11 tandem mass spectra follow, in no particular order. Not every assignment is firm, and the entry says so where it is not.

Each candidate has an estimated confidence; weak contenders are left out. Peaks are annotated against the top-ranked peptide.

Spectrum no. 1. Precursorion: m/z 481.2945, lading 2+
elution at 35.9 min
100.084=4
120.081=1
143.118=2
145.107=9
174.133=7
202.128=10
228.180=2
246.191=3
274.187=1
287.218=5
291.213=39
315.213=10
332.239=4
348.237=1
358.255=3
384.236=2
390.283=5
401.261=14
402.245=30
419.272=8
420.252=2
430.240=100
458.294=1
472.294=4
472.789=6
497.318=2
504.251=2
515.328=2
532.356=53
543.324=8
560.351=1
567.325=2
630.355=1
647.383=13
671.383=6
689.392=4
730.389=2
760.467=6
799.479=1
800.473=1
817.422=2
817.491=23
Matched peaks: 291.213 = y1 +K(+144.10) | 348.237 = y2 +G | 647.383 = y5 +ALD | 760.467 = y6 +L | 202.128 = b1 +(+144.10)-G | 315.213 = b2 +L | 671.383 = b6 | 274.187 = y1-NH3 | 630.355 = y5-NH3 | 174.133 = a1 | 287.218 = a2 | 358.255 = a3 | 472.294 = prec-H2O++ | 472.789 = prec-NH3++
ID: (+144.10)-GLALDGK(+144.10) (favoured, 80%); alternatively (+144.10)-GIALDGK(+144.10) (outside chance, 5%)
Precursor neutral mass: 960.574 Da

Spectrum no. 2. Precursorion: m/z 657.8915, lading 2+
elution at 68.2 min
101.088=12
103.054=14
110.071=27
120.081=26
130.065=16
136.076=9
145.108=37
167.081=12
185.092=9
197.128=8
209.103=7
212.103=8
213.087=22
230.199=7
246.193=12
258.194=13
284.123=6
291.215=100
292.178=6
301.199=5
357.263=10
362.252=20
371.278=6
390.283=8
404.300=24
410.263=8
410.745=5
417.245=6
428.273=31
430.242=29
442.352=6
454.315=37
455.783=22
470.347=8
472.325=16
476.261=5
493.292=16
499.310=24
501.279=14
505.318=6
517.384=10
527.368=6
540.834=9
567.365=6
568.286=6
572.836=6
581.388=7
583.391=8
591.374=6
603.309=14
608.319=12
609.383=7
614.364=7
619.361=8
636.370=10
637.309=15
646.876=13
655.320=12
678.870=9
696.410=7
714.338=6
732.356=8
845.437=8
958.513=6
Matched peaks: 417.245 = y3 +LER | 603.309 = y5 +GE | 732.356 = y6 +E | 845.437 = y7 +L | 958.513 = y8 +I | 258.194 = b1 +(+144.10)-L | 357.263 = b2 +V | 470.347 = b3 +I | 714.338 = y6-H2O | 230.199 = a1 | 442.352 = a3 | 145.108 = tag ion
ID: (+144.10)-LVILEGELER (probable, 90%)
Monoisotopic mass: 1313.7677 Da
Backbone bonds with an ion: 6 of 9
Precursor neutral mass: 1313.768 Da

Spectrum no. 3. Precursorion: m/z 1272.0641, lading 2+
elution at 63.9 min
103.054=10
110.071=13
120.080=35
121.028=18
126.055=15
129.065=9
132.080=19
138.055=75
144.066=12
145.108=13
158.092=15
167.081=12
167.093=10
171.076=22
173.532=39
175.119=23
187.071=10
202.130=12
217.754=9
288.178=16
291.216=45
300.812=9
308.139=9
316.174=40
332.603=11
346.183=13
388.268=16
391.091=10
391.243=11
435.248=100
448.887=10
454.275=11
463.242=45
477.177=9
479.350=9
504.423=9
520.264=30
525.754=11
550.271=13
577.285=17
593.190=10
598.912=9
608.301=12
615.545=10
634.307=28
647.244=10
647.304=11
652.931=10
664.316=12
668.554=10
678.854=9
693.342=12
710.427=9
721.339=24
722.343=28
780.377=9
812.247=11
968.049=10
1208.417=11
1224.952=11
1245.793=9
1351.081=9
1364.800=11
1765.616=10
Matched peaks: 175.119 = y1 +R | 346.183 = y4 +GGG | 550.271 = y6 +GF | 664.316 = y8 +GG | 202.130 = b1 +(+144.10)-G | 316.174 = b3 +GG | 463.242 = b4 +F | 520.264 = b5 +G | 577.285 = b6 +G | 634.307 = b7 +G | 721.339 = b8 +S | 158.092 = y1-NH3 | 288.178 = a3 | 435.248 = a4 | 693.342 = a8 | 120.080 = imm. F | 145.108 = tag ion
ID: (+144.10)-GGGFGGGSSFGGGSGFSGGGFGGGGFGGGR (probable, 90%)
Monoisotopic mass: 2542.1132 Da
Backbone bonds with an ion: 11 of 29
Protein: Keratin, type II cytoskeletal 2 epidermal (KRT2, P35908)
Precursor neutral mass: 2542.114 Da

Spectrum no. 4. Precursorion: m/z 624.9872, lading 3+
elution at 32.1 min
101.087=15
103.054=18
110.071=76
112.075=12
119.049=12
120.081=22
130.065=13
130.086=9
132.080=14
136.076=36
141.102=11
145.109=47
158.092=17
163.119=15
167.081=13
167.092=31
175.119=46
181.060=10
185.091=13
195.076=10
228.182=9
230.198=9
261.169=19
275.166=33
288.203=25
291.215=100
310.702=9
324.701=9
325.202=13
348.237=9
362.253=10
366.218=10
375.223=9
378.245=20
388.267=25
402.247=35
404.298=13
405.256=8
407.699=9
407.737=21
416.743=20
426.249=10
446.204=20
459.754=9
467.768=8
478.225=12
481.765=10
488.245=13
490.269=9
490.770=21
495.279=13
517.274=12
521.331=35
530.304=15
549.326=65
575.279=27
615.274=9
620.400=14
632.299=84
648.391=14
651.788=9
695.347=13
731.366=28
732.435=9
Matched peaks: 175.119 = y1 +R | 478.225 = y4 +SSE | 575.279 = y5 +P | 632.299 = y6 +G | 731.366 = y7 +V | 549.326 = b4 | 275.166 = b4++ | 648.391 = b5 +V | 324.701 = b5++ | 375.223 = b6++ +T | 490.269 = b8++ +TE | 158.092 = y1-NH3 | 615.274 = y6-NH3 | 366.218 = b6-H2O++ | 416.743 = b7-H2O++ | 230.198 = a1 | 521.331 = a4 | 620.400 = a5 | 110.071 = imm. H | 136.076 = imm. Y | 145.109 = tag ion
ID: (+144.10)-LGPHVTTEYVGPSSER (secure, 99%)
Monoisotopic mass: 1871.9499 Da
Backbone bonds with an ion: 9 of 15
Protein: Thrombospondin-2 (THBS2, P35442)
Precursor neutral mass: 1871.940 Da

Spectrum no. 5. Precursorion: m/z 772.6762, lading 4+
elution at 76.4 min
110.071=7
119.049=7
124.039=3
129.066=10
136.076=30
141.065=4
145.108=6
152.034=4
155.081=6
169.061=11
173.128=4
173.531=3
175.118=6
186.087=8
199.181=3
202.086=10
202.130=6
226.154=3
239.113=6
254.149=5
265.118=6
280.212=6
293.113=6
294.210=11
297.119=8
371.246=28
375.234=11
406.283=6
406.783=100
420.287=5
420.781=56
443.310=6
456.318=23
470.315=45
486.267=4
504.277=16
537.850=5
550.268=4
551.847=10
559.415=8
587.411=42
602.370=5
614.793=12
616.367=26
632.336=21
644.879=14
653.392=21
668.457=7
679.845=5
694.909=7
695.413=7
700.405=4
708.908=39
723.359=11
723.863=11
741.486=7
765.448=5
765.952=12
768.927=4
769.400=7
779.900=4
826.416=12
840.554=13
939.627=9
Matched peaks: 175.118 = y1 +R | 375.234 = y3 +VT | 504.277 = y4 +E | 632.336 = y5 +Q | 769.400 = y6 +H | 826.416 = y7 +G | 679.845 = y11++ | 723.359 = y12++ +S | 779.900 = y13++ +I | 202.130 = b1 +(+144.10)-G | 587.411 = b3 +LK(+144.10) | 294.210 = b3++ | 741.486 = b5 +PG | 371.246 = b5++ | 840.554 = b6 +V | 420.781 = b6++ | 939.627 = b7 +V | 470.315 = b7++ | 551.847 = b8++ +Y | 616.367 = b9++ +E | 644.879 = b10++ +G | 708.908 = b11++ +Q | 765.448 = b12++ +L | 486.267 = y4-H2O | 550.268 = y9-H2O++ | 614.793 = y10-NH3++ | 559.415 = a3 | 155.081 = int. PG | 186.087 = int. GQ | 254.149 = int. PGV | 265.118 = int. YE-CO | 293.113 = int. YE | 110.071 = imm. H | 136.076 = imm. Y | 145.108 = tag ion | 723.863 = y12++ isotope
ID: (+144.10)-GLK(+144.10)PGVVYEGQLISIQQYGHQEVTR (secure, 99%)
Monoisotopic mass: 3086.6757 Da
Backbone bonds with an ion: 18 of 24
Protein: Fibronectin (FN1, P02751)
Precursor neutral mass: 3086.676 Da

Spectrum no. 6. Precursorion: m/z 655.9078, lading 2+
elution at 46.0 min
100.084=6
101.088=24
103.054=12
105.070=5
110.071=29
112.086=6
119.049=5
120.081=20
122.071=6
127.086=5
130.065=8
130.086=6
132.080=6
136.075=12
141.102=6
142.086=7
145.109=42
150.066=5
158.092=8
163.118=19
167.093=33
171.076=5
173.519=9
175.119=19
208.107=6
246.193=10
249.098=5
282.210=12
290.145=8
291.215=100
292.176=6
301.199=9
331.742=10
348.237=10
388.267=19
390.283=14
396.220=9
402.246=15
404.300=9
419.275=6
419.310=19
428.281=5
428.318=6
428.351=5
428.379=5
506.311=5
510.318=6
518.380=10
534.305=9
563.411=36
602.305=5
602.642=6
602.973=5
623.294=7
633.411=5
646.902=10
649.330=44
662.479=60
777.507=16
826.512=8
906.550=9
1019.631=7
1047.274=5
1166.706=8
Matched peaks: 291.215 = y1 +K(+144.10) | 563.411 = y2 +K(+144.10) | 662.479 = y3 +V | 777.507 = y4 +D | 906.550 = y5 +E | 1019.631 = y6 +L | 510.318 = y6++ | 292.176 = b1 +(+144.10)-F | 534.305 = b3 +LE | 649.330 = b4 +D | 506.311 = a3 | 646.902 = prec-H2O++ | 120.081 = imm. F | 145.109 = tag ion
ID: (+144.10)-FLEDVK(+144.10)K(+144.10) (secure, 99%)
Monoisotopic mass: 1309.7971 Da
Backbone bonds with an ion: 6 of 6
Protein: Alpha-1-antitrypsin (SERPINA1, P01009)
Precursor neutral mass: 1309.801 Da

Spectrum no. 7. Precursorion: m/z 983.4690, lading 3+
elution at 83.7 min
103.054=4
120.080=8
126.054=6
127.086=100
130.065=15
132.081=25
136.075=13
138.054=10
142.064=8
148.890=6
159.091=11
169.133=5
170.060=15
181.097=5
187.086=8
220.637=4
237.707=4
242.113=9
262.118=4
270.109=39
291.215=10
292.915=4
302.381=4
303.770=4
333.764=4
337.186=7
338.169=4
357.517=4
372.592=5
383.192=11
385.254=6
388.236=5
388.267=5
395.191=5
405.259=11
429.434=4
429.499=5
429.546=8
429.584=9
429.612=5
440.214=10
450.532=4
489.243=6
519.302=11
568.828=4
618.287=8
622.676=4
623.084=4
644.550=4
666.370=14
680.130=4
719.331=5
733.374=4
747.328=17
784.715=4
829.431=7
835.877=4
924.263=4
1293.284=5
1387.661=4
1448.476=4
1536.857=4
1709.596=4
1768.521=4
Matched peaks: 291.215 = y1 +K(+144.10) | 405.259 = y2 +N | 519.302 = y3 +N | 666.370 = y4 +F | 829.431 = y5 +Y | 489.243 = b3 +(+144.10)-SEQ | 618.287 = b4 +E | 747.328 = b5 +E | 388.236 = y2-NH3 | 719.331 = a5 | 120.080 = imm. F | 136.075 = imm. Y | 159.091 = imm. W
ID: (+144.10)-SEQEEYEAEGIAWEPVQYFNNK(+144.10) (probable, 90%)
Monoisotopic mass: 2947.3756 Da
Backbone bonds with an ion: 8 of 21
Protein: Unconventional myosin-Ic (MYO1C, O00159)
Precursor neutral mass: 2947.385 Da

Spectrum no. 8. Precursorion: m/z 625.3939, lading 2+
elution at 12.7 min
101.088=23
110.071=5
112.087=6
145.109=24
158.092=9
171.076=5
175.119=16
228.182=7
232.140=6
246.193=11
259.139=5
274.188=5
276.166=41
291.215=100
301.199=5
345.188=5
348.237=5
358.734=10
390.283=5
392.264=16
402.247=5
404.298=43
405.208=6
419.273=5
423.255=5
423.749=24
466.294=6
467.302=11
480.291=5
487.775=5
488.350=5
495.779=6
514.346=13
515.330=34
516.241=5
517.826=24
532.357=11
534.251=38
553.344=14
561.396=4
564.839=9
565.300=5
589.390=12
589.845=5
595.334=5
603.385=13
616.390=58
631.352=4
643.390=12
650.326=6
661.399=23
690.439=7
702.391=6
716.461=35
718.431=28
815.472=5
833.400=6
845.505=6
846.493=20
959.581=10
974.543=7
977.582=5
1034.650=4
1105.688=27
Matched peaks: 291.215 = y1 +K(+144.10) | 404.298 = y2 +L | 532.357 = y3 +Q | 661.399 = y4 +E | 467.302 = y5++ +K(+144.10) | 1034.650 = y6 +T | 517.826 = y6++ | 589.390 = b3 +(+144.10)-ATK(+144.10) | 718.431 = b4 +E | 846.493 = b5 +Q | 423.749 = b5++ | 959.581 = b6 +L | 480.291 = b6++ | 274.188 = y1-NH3 | 514.346 = y3-H2O | 515.330 = y3-NH3 | 643.390 = y4-H2O | 561.396 = a3 | 690.439 = a4 | 616.390 = prec-H2O++ | 402.247 = int. K(+144.10)E | 631.352 = int. TK(+144.10)EQ | 145.109 = tag ion
ID: (+144.10)-ATK(+144.10)EQLK(+144.10) (secure, 99%)
Monoisotopic mass: 1248.7767 Da
Backbone bonds with an ion: 6 of 6
Protein: Albumin (ALB, P02768)
Precursor neutral mass: 1248.773 Da

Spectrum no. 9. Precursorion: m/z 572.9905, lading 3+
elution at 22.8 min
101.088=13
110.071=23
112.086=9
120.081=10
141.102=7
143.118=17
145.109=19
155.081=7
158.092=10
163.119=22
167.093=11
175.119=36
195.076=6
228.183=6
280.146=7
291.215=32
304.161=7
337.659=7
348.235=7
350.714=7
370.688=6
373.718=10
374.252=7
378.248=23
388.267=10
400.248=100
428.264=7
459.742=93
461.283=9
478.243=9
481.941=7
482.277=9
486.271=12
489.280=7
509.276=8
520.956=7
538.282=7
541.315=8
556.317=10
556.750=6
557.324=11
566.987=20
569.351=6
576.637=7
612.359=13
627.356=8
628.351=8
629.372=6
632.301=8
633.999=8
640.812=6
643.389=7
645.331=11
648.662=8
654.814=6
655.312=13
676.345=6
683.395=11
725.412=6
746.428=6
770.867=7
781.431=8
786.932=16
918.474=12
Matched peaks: 175.119 = y1 +R | 350.714 = y6++ | 400.248 = y7++ +V | 486.271 = y9++ +GD | 481.941 = y12+++ +K(+144.10)AE | 746.428 = b4 | 373.718 = b4++ | 918.474 = b6 +GD | 459.742 = b6++ | 509.276 = b7++ +V | 158.092 = y1-NH3 | 541.315 = y4-NH3 | 612.359 = y5-NH3 | 683.395 = y6-NH3 | 566.987 = prec-H2O+++ | 112.086 = imm. R-NH3 | 145.109 = tag ion | 482.277 = y12+++ isotope
ID: (+144.10)-EK(+144.10)AEGDVAALNRR (probable, 90%)
Monoisotopic mass: 1715.9522 Da
Backbone bonds with an ion: 5 of 12
Protein: Tropomyosin alpha-4 chain (TPM4, P67936)
Precursor neutral mass: 1715.950 Da

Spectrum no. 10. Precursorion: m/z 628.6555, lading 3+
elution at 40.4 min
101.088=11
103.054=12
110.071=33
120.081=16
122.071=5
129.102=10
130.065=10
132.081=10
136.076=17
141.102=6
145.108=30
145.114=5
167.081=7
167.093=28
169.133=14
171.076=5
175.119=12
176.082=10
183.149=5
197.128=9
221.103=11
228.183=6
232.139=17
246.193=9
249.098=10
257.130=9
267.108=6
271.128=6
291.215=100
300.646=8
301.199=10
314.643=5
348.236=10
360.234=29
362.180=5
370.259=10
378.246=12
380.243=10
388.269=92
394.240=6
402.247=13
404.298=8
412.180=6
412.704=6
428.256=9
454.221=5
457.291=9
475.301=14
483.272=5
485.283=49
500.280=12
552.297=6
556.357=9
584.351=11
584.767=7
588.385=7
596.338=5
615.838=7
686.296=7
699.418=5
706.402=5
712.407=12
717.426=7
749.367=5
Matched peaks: 291.215 = y1 +K(+144.10) | 388.269 = y2 +P | 475.301 = y3 +S | 588.385 = y4 +L | 717.426 = y5 +E | 552.297 = b3 +(+144.10)-MLY | 370.259 = y2-H2O | 457.291 = y3-H2O | 699.418 = y5-H2O | 110.071 = imm. H | 136.076 = imm. Y | 145.108 = tag ion
ID: (+144.10)-MLYYGEEHELSPK(+144.10) (secure, 99%)
Monoisotopic mass: 1882.9379 Da
Backbone bonds with an ion: 6 of 12
Protein: Laminin subunit alpha-4 (LAMA4, Q16363)
Precursor neutral mass: 1882.945 Da

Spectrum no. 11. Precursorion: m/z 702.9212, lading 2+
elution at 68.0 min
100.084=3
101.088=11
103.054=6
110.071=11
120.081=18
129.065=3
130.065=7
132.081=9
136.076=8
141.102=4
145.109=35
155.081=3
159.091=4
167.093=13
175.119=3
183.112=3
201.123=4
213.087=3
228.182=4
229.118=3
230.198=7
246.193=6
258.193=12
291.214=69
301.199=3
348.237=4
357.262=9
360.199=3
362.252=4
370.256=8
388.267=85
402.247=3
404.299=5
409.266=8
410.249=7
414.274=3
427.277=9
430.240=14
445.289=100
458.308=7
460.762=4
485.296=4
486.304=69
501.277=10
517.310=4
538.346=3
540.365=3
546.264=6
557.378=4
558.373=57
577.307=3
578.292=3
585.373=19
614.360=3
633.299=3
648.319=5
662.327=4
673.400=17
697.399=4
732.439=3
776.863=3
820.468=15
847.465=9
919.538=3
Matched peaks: 291.214 = y1 +K(+144.10) | 388.267 = y2 +P | 445.289 = y3 +G | 558.373 = y4 +I | 673.400 = y5 +D | 820.468 = y6 +F | 919.538 = y7 +V | 258.193 = b1 +(+144.10)-I | 357.262 = b2 +V | 486.304 = b3 +E | 585.373 = b4 +V | 732.439 = b5 +F | 847.465 = b6 +D | 370.256 = y2-H2O | 427.277 = y3-H2O | 540.365 = y4-H2O | 230.198 = a1 | 458.308 = a3 | 557.378 = a4 | 155.081 = int. GP | 201.123 = int. VE-CO | 229.118 = int. VE | 120.081 = imm. F | 145.109 = tag ion
ID: (+144.10)-IVEVFDIGPK(+144.10) (secure, 99%)
Monoisotopic mass: 1403.8268 Da
Backbone bonds with an ion: 9 of 9
Protein: Collagen alpha-1(XII) chain (COL12A1, Q99715)
Precursor neutral mass: 1403.828 Da

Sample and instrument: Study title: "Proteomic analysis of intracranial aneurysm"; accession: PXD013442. Taxonomy: Homo sapiens. Pooled tissue disrupted in liquid nitrogen, lysed in 0.5% SDS/100 mM TEAB, BCA assay; serum pooled and depleted with MARS-14 column; iTRAQ labelling; LC-MS/MS on LTQ Orbitrap. Experimental condition: material: brain vessel tissue; groups in itraq mix: control and three intracranial aneurysm subgroups (pooled). Protease for the digest: trypsin. Mass spectrometer: LTQ Orbitrap. Fragmentation method: HCD.